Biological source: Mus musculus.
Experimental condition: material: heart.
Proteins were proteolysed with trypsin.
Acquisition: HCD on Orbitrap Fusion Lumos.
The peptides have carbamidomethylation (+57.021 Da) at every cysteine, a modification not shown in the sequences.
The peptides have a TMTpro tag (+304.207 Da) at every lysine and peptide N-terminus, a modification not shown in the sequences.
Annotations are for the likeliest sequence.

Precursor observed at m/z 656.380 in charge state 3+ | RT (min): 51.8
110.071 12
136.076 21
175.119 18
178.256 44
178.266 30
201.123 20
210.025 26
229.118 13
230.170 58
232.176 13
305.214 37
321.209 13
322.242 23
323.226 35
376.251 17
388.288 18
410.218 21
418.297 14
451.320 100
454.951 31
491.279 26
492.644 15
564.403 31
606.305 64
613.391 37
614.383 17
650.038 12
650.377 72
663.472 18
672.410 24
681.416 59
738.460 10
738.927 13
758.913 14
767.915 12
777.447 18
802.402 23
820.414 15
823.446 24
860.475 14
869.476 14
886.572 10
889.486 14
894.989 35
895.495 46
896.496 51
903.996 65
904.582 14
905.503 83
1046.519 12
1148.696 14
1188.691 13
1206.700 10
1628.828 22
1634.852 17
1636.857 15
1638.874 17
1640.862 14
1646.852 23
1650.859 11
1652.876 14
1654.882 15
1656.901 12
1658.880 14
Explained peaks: {"y1": 451.32, "y2": 564.40, "y3": 663.47, "y5": 904.58, "y7": 1148.70, "y9^2+": 681.42, "y10^2+": 738.93, "b1": 376.25, "b2": 491.28, "b3": 606.31, "b5^2+": 410.22, "b11^2+": 758.91, "b5-NH3": 802.40, "b7-NH3": 1046.52, "prec-H2O^3+": 650.38, "cleaved tag": 305.21}
Putative peptide: ADDGRPFP(ox)QVIK
Match probability: 75%
Other possibilities: anything else (confidence 25%)